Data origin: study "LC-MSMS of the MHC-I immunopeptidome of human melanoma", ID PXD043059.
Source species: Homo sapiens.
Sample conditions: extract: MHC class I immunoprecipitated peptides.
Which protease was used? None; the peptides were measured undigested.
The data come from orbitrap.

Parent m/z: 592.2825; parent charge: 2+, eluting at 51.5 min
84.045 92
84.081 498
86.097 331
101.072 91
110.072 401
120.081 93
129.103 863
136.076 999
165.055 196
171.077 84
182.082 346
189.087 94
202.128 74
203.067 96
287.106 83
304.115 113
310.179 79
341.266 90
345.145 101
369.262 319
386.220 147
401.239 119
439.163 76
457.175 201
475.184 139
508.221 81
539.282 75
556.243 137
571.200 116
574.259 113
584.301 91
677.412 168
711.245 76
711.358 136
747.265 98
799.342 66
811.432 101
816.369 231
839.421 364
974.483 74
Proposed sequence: RTQPPMQYY
Probability: 99%
Mods: none | Formula: C53H78N14O15S | Monoisotopic mass: 1182.5492 Da | Error: +1.1 ppm | Backbone bonds with an ion: 4 of 8 | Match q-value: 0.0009 | Protein match: Plakophilin-4 (PKP4, Q99569) | Precursor neutral mass: 1182.550 Da | Order taken from the database: R1-Q3, P4-M6
Matched peaks: 182.08 (y1 +Y), 345.15 (y2 +Y), 386.22 (b3 +RTQ), 711.36 (b6 +PPM), 839.42 (b7 +Q), 84.05 (imm(Q-NH3)), 101.07 (imm(Q)), 136.08 (imm(Y))